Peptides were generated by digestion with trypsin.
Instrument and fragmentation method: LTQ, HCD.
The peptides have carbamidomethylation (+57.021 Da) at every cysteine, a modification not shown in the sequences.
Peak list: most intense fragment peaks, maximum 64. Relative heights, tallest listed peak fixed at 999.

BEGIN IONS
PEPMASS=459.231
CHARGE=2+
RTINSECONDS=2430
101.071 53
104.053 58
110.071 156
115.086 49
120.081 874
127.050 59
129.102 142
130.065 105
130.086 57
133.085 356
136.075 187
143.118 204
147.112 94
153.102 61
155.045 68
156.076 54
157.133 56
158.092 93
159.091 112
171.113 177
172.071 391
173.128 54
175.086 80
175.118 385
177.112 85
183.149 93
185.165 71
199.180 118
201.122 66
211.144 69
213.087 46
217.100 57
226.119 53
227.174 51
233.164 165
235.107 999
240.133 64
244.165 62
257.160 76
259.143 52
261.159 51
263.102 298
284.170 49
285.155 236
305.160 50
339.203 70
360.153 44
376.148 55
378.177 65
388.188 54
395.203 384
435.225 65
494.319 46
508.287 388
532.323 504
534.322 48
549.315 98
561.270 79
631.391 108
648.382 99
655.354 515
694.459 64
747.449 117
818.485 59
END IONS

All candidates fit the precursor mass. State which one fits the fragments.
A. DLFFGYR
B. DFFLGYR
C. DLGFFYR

(B)
Matched b and y ion counts: 2 for A, 5 for B and 1 for C.

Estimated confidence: good, 95%
Annotation:
a2 235.107
F immonium 120.081
y5 655.354
y4 508.287
y1 175.118
y3 395.203
b2 263.102
Y immonium 136.075
int FL-CO 233.164
y1-NH3 158.092
y3-NH3 378.177
int FL 261.159
Apparently also in the isolation window: VAVVNLFR (2+), giving b2 171.113, y4 549.315, y5 648.382, y6 747.449, y7 818.485